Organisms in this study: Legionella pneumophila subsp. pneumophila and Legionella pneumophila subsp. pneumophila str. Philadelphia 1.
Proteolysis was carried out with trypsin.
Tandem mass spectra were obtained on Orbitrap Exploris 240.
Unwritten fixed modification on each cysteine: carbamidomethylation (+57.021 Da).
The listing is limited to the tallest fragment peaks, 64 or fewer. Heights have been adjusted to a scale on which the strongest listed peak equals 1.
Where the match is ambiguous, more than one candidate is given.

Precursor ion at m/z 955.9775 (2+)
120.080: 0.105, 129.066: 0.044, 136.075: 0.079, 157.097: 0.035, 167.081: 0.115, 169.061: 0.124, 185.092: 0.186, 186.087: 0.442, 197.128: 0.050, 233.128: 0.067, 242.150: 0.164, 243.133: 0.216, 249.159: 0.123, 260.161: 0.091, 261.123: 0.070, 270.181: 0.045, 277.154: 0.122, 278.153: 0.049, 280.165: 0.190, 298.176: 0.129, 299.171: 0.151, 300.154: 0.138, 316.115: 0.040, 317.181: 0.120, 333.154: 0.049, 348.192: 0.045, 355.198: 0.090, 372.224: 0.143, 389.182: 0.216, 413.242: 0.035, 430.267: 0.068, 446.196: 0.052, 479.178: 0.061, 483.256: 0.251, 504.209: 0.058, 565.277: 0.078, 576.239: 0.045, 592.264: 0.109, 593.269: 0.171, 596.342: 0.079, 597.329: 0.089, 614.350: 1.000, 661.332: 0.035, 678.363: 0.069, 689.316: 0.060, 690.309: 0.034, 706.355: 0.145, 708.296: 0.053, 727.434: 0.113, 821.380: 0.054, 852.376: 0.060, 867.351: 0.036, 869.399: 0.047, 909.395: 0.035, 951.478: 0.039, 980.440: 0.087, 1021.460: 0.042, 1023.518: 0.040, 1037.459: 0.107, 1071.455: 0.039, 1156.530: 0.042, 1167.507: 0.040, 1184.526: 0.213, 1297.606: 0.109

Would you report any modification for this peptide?
No reportable modification.

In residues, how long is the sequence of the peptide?
Residues: 17.

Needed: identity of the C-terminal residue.
Leucine or isoleucine (L/I)

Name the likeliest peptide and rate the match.
IYAEDPYQGFIPSIGQL
Est. probability: 99%

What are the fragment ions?
120.080: F immonium, 136.075: Y immonium, 157.097: internal PS-CO, 167.081: internal PS-H2O, 185.092: internal PS, 186.087: internal QG, 233.128: internal PY-CO, 242.150: y2-H2O, 243.133: y2-NH3, 249.159: a2, 260.161: y2, 261.123: internal PY, 277.154: b2, 280.165: internal IPS-H2O, 298.176: internal IPS, 299.171: y3-H2O, 300.154: y3-NH3, 316.115: internal AED, 317.181: y3, 333.154: internal QGF, 348.192: b3, 355.198: internal PSIG, 389.182: internal PYQ, 413.242: y4-NH3, 430.267: y4, 479.178: internal YAED, 483.256: internal PSIGQ, 504.209: internal DPYQ, 592.264: b5, 593.269: internal PYQGF, 596.342: y6-H2O, 597.329: y6-NH3, 614.350: y6, 689.316: b6, 706.355: internal PYQGFI, 727.434: y7, 852.376: b7, 980.440: b8, 1037.459: b9, 1156.530: a10, 1167.507: b10-NH3, 1184.526: b10, 1297.606: b11

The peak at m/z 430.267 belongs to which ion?
m/z 430.267 is y4: the last 4 residues (IGQL), charge 1+.

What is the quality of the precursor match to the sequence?
A theoretical m/z of 955.9804 puts the error at -3.0 ppm.